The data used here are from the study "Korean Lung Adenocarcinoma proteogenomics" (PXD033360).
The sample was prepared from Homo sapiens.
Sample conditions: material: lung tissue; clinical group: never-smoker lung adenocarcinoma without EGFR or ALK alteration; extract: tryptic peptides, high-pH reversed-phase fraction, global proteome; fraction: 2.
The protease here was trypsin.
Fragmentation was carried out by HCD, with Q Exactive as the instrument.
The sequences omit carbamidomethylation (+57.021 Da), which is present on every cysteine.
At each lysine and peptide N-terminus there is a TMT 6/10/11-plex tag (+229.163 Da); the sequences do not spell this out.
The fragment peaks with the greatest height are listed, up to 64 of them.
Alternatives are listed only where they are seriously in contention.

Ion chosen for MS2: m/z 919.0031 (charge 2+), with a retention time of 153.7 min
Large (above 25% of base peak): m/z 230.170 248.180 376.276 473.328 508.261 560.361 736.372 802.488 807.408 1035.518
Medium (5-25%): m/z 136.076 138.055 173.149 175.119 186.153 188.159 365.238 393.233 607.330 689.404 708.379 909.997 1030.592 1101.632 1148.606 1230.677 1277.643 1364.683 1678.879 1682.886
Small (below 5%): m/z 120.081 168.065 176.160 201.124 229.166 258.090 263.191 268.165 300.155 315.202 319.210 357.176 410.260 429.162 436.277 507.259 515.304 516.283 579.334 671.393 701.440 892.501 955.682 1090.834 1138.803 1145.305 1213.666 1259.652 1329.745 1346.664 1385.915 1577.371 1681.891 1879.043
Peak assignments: y1 = 376.276 | y2 = 473.328 | y3 = 560.361 | y4 = 689.404 | y5 = 802.488 | y7 = 1030.592 | y8 = 1101.632 | y9 = 1230.677 | y10 = 1329.745 | b1 = 393.233 | b2 = 508.261 | b3 = 607.330 | b4 = 736.372 | b5 = 807.408 | b7 = 1035.518 | b8 = 1148.606 | b9 = 1277.643 | b10 = 1364.683 | y4-18 = 671.393 | b10-18 = 1346.664 | a1 = 365.238 | a3 = 579.334 | a4 = 708.379 | parent-18^2 = 909.997 | int(VEA) = 300.155 | imm Y = 136.076 | whole tag = 230.170
Leading candidate: YDVEALDLESPK
Probability: 0.99
Formula: C77[13C]8H135N15[15N]2O27; Intensity explained: 81%; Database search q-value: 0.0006; Organism: Homo sapiens; Measured neutral mass: 1835.992 Da; Cleavage: one end was not made by the enzyme; Order not shown by the fragments: L6-D7